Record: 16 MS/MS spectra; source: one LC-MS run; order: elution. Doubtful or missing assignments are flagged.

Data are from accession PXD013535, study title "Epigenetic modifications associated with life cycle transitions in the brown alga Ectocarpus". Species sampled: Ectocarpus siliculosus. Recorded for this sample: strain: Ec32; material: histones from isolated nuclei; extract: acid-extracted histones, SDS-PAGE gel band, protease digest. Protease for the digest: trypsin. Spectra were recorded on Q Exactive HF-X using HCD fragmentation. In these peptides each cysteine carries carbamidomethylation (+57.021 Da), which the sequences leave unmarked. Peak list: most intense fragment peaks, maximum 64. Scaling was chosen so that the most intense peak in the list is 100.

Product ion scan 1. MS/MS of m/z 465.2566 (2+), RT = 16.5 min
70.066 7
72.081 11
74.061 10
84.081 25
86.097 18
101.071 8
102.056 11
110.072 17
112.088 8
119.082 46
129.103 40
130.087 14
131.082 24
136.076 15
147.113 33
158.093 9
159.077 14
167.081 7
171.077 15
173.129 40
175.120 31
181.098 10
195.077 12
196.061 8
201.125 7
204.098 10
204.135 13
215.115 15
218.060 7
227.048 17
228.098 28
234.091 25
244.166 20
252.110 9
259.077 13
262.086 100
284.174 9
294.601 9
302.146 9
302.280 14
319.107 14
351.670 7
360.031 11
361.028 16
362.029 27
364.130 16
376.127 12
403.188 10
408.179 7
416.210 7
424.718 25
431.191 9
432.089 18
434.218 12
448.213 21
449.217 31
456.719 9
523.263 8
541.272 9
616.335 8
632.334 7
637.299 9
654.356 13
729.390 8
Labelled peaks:
ion	m/z
imm. P	70.066
imm. K-NH3	84.081
imm. L/I	86.097
imm. E	102.056
y_1-H2O	129.103
y_1-NH3	130.087
y_1	147.113
a_2	173.129
b_2	201.125
y_2	244.166
y_6	729.390
Proposed sequence: SINNKEPK
Match confidence: 80%

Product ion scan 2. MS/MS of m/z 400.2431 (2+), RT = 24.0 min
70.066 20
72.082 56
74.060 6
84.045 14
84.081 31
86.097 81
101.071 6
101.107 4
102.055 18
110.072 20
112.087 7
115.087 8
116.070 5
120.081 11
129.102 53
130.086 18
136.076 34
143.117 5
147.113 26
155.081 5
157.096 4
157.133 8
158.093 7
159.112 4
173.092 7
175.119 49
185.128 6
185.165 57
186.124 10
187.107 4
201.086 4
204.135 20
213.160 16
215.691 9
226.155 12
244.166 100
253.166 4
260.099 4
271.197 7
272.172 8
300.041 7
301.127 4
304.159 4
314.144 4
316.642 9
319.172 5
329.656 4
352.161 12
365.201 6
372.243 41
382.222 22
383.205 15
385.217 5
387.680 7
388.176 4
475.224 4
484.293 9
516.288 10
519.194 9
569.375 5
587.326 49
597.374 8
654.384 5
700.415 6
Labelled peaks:
ion	m/z
imm. V	72.082
imm. Q-NH3	84.045
imm. L/I	86.097
imm. Q	101.071
imm. R-NH3	112.087
y_1-NH3	158.093
y_1	175.119
a_2	185.165
b_2	213.160
int(ANQ)	314.144
y_3-NH3	385.217
y_4	516.288
y_5	587.326
y_6	700.415
Proposed sequence: VLANQVR
Match confidence: 90%

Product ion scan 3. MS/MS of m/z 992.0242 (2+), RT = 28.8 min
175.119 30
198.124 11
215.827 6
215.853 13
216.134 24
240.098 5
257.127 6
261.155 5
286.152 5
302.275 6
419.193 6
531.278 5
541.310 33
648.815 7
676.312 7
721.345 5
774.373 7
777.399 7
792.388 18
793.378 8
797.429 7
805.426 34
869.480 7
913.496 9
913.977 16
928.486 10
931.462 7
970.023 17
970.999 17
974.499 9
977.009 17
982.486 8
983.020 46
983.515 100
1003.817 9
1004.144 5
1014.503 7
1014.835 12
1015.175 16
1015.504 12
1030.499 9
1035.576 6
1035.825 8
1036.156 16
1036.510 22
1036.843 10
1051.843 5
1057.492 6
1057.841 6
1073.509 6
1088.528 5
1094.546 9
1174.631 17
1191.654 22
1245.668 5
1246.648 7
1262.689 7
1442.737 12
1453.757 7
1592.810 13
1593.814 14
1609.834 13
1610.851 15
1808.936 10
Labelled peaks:
ion	m/z
y_1	175.119
int(SK-H2O)	198.124
int(SK)	216.134
int(PSYA)	419.193
y_5	541.310
b_7	721.345
b_8-H2O	774.373
b_8	792.388
y_16²⁺	805.426
y_17²⁺	869.480
prec-H2O²⁺	983.020
prec-NH3²⁺	983.515
b_11-NH3	1014.503
y_12-NH3	1174.631
y_12	1191.654
y_13-NH3	1245.668
y_13	1262.689
b_15	1442.737
y_16-NH3	1592.810
y_16-NH3 isotope	1593.814
y_16	1609.834
y_16 isotope	1610.851
b_19	1808.936
Proposed sequence: ASSKPSYAPAAASPRPPTAR
Match confidence: 90%

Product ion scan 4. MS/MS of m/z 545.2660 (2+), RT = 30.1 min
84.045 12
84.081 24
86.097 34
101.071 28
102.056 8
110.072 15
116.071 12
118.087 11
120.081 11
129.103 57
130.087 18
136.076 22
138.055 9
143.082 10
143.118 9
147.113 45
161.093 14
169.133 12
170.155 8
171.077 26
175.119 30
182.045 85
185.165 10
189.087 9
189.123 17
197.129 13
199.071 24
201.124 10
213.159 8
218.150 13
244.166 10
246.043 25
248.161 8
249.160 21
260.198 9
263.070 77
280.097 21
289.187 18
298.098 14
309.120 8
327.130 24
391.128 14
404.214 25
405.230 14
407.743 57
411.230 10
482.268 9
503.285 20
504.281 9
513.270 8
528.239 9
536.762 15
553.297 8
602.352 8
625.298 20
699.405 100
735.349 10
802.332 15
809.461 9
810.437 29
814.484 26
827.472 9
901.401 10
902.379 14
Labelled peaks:
ion	m/z
imm. Q-NH3	84.045
imm. K-NH3	84.081
imm. Q	101.071
y_1-H2O	129.103
y_1-NH3	130.087
y_1	147.113
b_2-CH4SO	199.071
y_2-NH3	201.124
y_2	218.150
b_2	263.070
y_3	289.187
b_3-CH4SO	327.130
b_3	391.128
y_4	404.214
y_8-H2O²⁺	405.230
y_5	503.285
prec-CH4SO²⁺	513.270
int(PVVDAA)	553.297
y_6	602.352
y_7	699.405
y_8-H2O	809.461
y_8-NH3	810.437
y_8	827.472
Proposed sequence: DM[+15.9949]QPVVDAAK
Match confidence: 99%

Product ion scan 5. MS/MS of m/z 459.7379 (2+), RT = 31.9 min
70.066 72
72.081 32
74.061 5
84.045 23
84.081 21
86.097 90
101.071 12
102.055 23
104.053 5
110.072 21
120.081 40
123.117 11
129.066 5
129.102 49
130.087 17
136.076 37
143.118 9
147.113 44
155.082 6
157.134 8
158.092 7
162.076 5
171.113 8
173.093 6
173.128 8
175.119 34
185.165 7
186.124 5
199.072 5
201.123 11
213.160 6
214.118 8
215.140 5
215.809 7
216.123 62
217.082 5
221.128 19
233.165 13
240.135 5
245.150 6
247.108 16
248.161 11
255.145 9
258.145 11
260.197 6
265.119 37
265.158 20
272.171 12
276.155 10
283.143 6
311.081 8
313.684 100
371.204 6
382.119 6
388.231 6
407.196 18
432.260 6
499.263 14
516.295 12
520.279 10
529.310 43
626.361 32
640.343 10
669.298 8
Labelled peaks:
ion	m/z
imm. P	70.066
imm. E-H2O	84.045
imm. L/I	86.097
a_1	102.055
imm. Y	136.076
int(GI-CO)	143.118
y_1-NH3	158.092
int(GI)	171.113
y_1	175.119
int(SGI-H2O)	240.135
int(SGI)	258.145
a_2	265.119
y_5²⁺	265.158
y_6²⁺	313.684
y_4	432.260
y_5	529.310
y_6	626.361
Proposed sequence: EYPPSGIR
Match confidence: 90%

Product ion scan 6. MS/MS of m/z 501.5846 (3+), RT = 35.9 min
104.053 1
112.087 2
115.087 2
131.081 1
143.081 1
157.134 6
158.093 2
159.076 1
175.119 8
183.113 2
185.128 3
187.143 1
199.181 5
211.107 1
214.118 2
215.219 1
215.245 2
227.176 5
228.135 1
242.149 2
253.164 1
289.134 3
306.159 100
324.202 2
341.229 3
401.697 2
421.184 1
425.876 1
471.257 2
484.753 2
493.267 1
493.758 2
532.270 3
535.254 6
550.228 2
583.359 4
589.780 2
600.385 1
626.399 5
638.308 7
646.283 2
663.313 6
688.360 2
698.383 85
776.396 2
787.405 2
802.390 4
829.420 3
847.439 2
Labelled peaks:
ion	m/z
imm. M	104.053
imm. R-NH3	112.087
y_1-NH3	158.093
y_1	175.119
b_2-NH3	211.107
b_2	228.135
y_12³⁺	425.876
y_10²⁺	532.270
y_11²⁺	589.780
y_12²⁺	638.308
Proposed sequence: LNPDGSMGLEASRR
Match confidence: 90%

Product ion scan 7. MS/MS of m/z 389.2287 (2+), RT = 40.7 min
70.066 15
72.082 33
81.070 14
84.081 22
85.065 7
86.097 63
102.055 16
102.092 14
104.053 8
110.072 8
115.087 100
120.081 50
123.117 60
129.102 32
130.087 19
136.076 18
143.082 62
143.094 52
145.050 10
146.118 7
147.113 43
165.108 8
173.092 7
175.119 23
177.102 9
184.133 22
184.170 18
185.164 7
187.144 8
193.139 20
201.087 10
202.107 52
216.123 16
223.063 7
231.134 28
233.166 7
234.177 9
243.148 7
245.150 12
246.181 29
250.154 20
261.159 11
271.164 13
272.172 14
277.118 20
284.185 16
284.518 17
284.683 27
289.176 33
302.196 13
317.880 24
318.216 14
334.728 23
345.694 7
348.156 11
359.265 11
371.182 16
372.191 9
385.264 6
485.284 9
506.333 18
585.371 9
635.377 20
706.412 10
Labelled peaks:
ion	m/z
imm. V	72.082
imm. K-NH3	84.081
imm. L/I	86.097
imm. E	102.055
a_2	115.087
imm. F	120.081
y_1-H2O	129.102
y_1-NH3	130.087
b_2	143.082
y_1	147.113
y_2	246.181
int(AEF)	348.156
y_3	359.265
y_4	506.333
y_5	635.377
y_6	706.412
Proposed sequence: AAEFLVK
Match confidence: 99%

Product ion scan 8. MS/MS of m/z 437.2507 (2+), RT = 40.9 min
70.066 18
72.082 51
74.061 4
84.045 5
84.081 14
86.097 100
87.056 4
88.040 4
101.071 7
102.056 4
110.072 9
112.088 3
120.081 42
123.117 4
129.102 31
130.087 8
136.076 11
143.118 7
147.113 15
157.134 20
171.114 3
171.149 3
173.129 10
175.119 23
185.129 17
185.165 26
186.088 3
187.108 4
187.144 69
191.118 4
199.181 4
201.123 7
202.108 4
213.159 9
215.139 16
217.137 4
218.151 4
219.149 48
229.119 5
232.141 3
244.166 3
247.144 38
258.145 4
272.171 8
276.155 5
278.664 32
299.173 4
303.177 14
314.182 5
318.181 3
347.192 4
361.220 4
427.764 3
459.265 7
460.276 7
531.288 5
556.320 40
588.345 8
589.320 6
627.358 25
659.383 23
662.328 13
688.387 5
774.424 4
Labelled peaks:
ion	m/z
imm. P	70.066
imm. V	72.082
imm. L/I	86.097
imm. N	87.056
imm. R-NH3	112.088
imm. F	120.081
y_1	175.119
a_2	219.149
b_2	247.144
y_5²⁺	278.664
y_6²⁺	314.182
b_3	318.181
y_4	459.265
y_5	556.320
y_6	627.358
y_7	774.424
Proposed sequence: VFAPGNLR
Match confidence: 98%

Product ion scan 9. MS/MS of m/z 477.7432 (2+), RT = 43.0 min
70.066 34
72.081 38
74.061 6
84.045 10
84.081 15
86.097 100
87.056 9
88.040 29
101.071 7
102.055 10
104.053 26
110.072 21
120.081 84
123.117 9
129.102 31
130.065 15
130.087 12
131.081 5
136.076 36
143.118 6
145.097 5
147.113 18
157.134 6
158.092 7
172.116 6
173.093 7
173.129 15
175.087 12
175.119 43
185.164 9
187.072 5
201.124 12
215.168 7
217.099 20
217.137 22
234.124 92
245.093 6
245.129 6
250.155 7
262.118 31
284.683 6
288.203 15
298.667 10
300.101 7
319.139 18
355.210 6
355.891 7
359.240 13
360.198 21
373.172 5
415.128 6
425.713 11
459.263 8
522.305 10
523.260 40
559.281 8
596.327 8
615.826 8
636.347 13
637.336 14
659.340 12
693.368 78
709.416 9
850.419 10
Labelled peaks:
ion	m/z
imm. Q-NH3	84.045
imm. L/I	86.097
a_1	87.056
imm. Q	101.071
imm. F	120.081
imm. Y	136.076
y_1-NH3	158.092
y_1	175.119
a_2	234.124
b_2-NH3	245.093
b_2	262.118
b_3	319.139
y_3	360.198
y_4	523.260
y_5	636.347
y_6	693.368
Proposed sequence: NFGLYGQR
Match confidence: 99%

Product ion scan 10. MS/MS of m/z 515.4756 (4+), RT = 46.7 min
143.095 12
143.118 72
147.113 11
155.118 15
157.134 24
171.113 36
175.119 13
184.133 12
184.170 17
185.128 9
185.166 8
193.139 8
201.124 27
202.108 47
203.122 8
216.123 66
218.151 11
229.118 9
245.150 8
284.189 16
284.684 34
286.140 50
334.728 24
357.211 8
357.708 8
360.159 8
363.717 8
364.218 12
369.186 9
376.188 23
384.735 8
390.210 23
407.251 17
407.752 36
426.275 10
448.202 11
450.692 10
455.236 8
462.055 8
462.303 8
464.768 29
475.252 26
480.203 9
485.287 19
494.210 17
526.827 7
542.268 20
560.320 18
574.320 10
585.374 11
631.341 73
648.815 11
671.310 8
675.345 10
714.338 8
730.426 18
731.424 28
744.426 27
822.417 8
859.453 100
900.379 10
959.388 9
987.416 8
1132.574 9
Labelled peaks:
ion	m/z
y_1	147.113
y_9²⁺	450.692
y_4	455.236
b_8²⁺	480.203
y_10²⁺	494.210
y_5	542.268
y_6	671.310
y_9	900.379
b_8	959.388
y_10	987.416
Proposed sequence: M[+15.9949]DIHSPFDLSGGDESGNHK
Match confidence: 90%
Further peaks fit a co-eluting peptide: AVDLGVVGGDK, 2+, precursor 515.28. Ions: b_2 171.113, b_3 286.140, y_5 475.252, y_6 574.320, y_7 631.341, y_8 744.426, y_9 859.453

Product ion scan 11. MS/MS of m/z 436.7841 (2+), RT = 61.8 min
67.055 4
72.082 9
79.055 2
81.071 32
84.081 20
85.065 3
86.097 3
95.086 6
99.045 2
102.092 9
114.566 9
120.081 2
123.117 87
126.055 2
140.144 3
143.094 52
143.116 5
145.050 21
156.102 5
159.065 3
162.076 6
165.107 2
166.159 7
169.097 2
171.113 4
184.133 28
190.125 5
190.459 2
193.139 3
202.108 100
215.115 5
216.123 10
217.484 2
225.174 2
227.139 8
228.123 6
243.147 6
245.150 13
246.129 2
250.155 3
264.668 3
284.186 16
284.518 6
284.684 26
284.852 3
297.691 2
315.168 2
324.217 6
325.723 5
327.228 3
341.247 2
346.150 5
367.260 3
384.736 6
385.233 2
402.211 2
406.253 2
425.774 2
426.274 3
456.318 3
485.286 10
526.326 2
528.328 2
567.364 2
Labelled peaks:
ion	m/z
imm. V	72.082
imm. K-NH3	84.081
imm. L/I	86.097
imm. F	120.081
a_2	143.116
b_2	171.113
y_4	456.318
Proposed sequence: VAVFPLVK
Match confidence: 85%

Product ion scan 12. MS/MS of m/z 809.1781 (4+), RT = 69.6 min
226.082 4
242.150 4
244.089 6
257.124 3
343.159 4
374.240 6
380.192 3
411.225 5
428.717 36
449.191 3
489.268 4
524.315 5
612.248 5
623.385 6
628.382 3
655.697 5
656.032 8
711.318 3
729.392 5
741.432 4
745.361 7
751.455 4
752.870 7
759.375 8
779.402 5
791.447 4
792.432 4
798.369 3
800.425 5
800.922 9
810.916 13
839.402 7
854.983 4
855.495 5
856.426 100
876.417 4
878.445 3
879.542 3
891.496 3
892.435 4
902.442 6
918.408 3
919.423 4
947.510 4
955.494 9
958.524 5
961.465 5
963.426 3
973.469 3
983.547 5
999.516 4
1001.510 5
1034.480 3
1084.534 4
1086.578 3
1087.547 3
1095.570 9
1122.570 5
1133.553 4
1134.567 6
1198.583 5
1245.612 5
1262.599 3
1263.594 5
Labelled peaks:
ion	m/z
int(ANA)	257.124
int(NEV)	343.159
y_7²⁺	380.192
b_4	411.225
y_8²⁺	428.717
b_5	524.315
b_6	623.385
b_15²⁺	741.432
y_7	759.375
y_8-NH3	839.402
b_17²⁺	854.983
y_8	856.426
b_9	879.542
b_19²⁺	947.510
y_9	955.494
y_10	1084.534
y_11	1198.583
Proposed sequence: APLELVGAKPGSTLFVQANAANEVPPNNASTR
Match confidence: 90%

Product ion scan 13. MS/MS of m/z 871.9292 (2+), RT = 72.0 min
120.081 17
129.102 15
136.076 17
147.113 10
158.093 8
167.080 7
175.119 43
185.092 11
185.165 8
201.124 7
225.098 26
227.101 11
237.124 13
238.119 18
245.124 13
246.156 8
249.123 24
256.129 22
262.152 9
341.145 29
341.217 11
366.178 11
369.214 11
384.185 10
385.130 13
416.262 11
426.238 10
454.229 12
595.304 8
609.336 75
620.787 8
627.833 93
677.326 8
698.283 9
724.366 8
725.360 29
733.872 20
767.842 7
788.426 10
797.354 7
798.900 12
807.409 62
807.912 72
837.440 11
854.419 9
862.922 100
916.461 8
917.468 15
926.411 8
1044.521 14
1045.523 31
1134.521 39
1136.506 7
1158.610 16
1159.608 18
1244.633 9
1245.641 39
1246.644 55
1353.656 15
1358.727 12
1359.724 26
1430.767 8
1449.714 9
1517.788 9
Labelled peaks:
ion	m/z
imm. F	120.081
imm. Y	136.076
y_1-NH3	158.093
y_1	175.119
int(LS)	201.124
y_2-NH3	245.124
a_2	249.123
y_2	262.152
y_5	609.336
y_10²⁺	627.833
y_6	724.366
y_12-NH3²⁺	725.360
y_12²⁺	733.872
y_13-NH3²⁺	798.900
y_13²⁺	807.409
y_13²⁺ isotope	807.912
y_7	837.440
prec-H2O²⁺	862.922
b_9	1134.521
y_12-NH3	1449.714
Proposed sequence: EFPDNFRLDYALSR
Match confidence: 99%

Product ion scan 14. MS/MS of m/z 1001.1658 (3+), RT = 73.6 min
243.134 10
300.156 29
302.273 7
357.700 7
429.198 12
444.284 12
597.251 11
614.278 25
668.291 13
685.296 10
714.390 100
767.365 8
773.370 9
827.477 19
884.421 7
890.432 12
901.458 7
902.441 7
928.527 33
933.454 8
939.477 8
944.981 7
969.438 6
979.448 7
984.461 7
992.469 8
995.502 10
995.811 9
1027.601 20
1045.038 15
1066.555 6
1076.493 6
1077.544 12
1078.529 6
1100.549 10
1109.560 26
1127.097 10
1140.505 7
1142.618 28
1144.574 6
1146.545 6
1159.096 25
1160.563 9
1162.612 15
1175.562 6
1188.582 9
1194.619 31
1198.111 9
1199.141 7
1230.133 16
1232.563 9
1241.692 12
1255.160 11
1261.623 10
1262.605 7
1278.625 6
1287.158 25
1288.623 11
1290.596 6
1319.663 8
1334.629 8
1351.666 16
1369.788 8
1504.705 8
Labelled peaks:
ion	m/z
int(LE)	243.134
b_3	300.156
y_7²⁺	357.700
b_4	429.198
b_6-NH3	597.251
b_6	614.278
b_7-NH3	668.291
y_7	714.390
b_8-NH3	767.365
y_8	827.477
y_25³⁺	901.458
y_9	928.527
y_17²⁺	944.981
b_18-NH3²⁺	979.448
b_10	984.461
prec-NH3³⁺	995.502
y_10	1027.601
y_19²⁺	1045.038
y_20-H2O²⁺	1100.549
y_20²⁺	1109.560
y_21-CH4SO²⁺	1127.097
y_11	1142.618
b_21²⁺	1144.574
y_21²⁺	1159.096
y_22-CH4SO²⁺	1162.612
y_22²⁺	1194.619
y_23²⁺	1230.133
y_12	1241.692
y_24-CH4SO²⁺	1255.160
y_24-NH3²⁺	1278.625
y_24²⁺	1287.158
y_25²⁺	1351.666
y_13	1369.788
Proposed sequence: DALENAAVEAEM[+15.9949]EKDKVDVTLPGIQSGR
Match confidence: 99%

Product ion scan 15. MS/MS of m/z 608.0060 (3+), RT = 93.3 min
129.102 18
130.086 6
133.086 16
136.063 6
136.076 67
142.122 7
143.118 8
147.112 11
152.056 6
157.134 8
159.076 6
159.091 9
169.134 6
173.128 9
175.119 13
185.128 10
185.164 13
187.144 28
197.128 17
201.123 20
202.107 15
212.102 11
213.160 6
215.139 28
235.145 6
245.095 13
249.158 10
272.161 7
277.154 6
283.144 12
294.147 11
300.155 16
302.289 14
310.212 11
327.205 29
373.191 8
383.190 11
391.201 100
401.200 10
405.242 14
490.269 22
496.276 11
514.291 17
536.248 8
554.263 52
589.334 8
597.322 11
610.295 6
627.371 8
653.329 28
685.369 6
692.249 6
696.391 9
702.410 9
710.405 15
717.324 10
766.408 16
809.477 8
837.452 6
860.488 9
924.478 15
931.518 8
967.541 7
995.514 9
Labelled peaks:
ion	m/z
y_1-H2O	129.102
y_1-NH3	130.086
imm. Y	136.076
y_1	147.112
int(LA-CO)	157.134
int(AS)	159.076
int(TV-CO)	173.128
int(LA)	185.128
int(LV-CO)	185.164
a_2	187.144
b_2-H2O	197.128
int(TV)	201.123
int(LV)	213.160
b_2	215.139
int(PM[+15.9949])	245.095
int(TVA)	272.161
y_2	294.147
int(LAD)	300.155
b_3-H2O	310.212
y_3-H2O	373.191
y_3	391.201
int(TLAD)	401.200
b_5-H2O	496.276
b_5	514.291
y_4	554.263
y_5-CH4SO	589.334
b_6	627.371
y_5	653.329
b_7-H2O	710.405
y_6	766.408
b_8-H2O	809.477
y_7	837.452
y_8-CH4SO	860.488
y_8	924.478
y_9-CH4SO	931.518
b_10-H2O	967.541
y_9	995.514
Proposed sequence: ITLADITVASALVYPM[+15.9949]K
Match confidence: 99%

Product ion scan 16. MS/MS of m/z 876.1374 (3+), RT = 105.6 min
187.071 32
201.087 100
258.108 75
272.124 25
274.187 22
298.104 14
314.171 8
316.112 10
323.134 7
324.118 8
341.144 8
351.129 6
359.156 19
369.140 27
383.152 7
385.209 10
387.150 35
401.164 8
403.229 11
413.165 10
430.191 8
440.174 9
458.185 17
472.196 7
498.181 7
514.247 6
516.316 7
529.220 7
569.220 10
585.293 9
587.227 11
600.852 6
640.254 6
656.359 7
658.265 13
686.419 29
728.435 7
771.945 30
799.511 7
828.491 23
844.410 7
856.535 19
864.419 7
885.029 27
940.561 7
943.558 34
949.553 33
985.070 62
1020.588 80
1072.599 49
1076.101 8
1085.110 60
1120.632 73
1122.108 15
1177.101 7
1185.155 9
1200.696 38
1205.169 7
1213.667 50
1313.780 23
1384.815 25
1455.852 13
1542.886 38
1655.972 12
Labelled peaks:
ion	m/z
int(EG)	187.071
b_2	201.087
b_3	258.108
int(AEA)	272.124
y_2	274.187
int(EGE-H2O)	298.104
int(AEL)	314.171
int(EGE)	316.112
a_4	359.156
b_4-H2O	369.140
int(AAEL)	385.209
b_4	387.150
int(EAEA)	401.164
y_3	403.229
a_5	430.191
b_5-H2O	440.174
b_5	458.185
y_4	516.316
b_6-H2O	569.220
b_6	587.227
y_11²⁺	600.852
b_7-H2O	640.254
b_7	658.265
y_6	686.419
y_14²⁺	728.435
y_15²⁺	771.945
y_7	799.511
y_16²⁺	828.491
y_17²⁺	885.029
y_9	943.558
y_18²⁺	949.553
y_19²⁺	985.070
y_20²⁺	1020.588
y_10	1072.599
y_21-H2O²⁺	1076.101
y_21²⁺	1085.110
y_22²⁺	1120.632
b_24²⁺	1177.101
y_23²⁺	1185.155
y_11	1200.696
y_24²⁺	1213.667
y_12	1313.780
y_13	1384.815
y_14	1455.852
y_15	1542.886
y_16	1655.972
Proposed sequence: AEGEAEAAELISAALKESGIGLIEVR
Match confidence: 99%